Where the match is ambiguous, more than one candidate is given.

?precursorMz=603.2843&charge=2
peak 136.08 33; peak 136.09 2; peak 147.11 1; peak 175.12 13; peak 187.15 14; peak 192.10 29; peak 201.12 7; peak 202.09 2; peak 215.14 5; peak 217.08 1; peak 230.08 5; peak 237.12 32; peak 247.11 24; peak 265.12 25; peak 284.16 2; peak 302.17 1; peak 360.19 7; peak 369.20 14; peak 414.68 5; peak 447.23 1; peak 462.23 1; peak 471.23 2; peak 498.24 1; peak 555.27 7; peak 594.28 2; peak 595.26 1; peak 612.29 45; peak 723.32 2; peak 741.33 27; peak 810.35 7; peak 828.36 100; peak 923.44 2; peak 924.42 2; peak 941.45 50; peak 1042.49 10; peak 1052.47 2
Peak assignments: 175.12 -> y1 +R, 369.20 -> y3 +GH, 555.27 -> y5 +GE, 612.29 -> y6 +G, 741.33 -> y7 +E, 828.36 -> y8 +S, 414.68 -> y8++, 941.45 -> y9 +I, 471.23 -> y9++, 1042.49 -> y10 +T, 265.12 -> b2 +YT, 594.28 -> b5 +ISE, 595.26 -> y6-NH3, 723.32 -> y7-H2O, 810.35 -> y8-H2O, 923.44 -> y9-H2O, 924.42 -> y9-NH3, 462.23 -> y9-H2O++, 247.11 -> b2-H2O, 360.19 -> b3-H2O, 447.23 -> b4-H2O, 237.12 -> a2, 187.15 -> TI-CO internal, 201.12 -> IS internal, 215.14 -> TI internal, 217.08 -> SE internal, 284.16 -> TIS-H2O internal, 302.17 -> TIS internal, 136.08 -> immonium Y
Ranking:
1. YTISEGGEGHR, 0.99
Mass error: +5.6 ppm
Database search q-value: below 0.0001
Taxon: Arabidopsis thaliana
Precursor neutral mass: 1204.554 Da
Order taken from the database: G7-E8, G9-H10

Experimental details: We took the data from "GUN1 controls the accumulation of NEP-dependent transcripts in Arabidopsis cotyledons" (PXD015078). Material from Arabidopsis thaliana was analysed. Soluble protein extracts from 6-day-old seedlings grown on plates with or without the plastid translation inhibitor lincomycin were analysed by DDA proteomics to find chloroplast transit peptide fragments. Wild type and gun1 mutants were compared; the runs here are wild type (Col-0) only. Recorded for this sample: strain: Col-0; genotype: wild type; material: seedlings (cotyledons); treatment: lincomycin; time: 6 days after sowing; extract: soluble protein fraction. The protease used was trypsin. Spectrometer: Q Exactive.